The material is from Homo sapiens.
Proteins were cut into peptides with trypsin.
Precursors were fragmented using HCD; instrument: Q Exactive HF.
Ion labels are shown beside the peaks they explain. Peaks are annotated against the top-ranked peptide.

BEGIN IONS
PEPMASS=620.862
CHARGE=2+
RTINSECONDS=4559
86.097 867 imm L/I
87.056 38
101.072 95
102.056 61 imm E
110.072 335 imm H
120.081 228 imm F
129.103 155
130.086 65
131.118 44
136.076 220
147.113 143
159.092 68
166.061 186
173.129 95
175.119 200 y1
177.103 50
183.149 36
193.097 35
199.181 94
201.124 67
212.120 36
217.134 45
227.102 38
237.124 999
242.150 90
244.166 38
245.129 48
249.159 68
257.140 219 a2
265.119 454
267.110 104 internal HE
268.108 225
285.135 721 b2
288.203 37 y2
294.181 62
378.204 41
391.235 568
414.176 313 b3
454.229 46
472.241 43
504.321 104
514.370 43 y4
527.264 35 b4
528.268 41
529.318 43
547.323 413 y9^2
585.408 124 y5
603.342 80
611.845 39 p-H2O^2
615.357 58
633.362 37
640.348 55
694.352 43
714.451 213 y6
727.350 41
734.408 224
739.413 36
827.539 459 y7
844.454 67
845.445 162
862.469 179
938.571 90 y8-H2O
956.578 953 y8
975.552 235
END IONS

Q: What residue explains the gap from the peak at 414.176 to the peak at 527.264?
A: Observed 113.088, residue mass 113.084, matched to leucine or isoleucine (L/I).

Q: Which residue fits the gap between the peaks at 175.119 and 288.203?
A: Peak-to-peak difference 113.084; matches leucine or isoleucine (L/I), residue mass 113.084.

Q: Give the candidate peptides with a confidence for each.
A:
* FHELEAIILR: confident

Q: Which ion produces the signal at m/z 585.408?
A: The annotation at m/z 585.408 is y5, which stands for the last 5 residues (AIILR), charge 1+.

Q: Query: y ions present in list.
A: y1, y2, y4, y5, y6, y7, y8 and y9.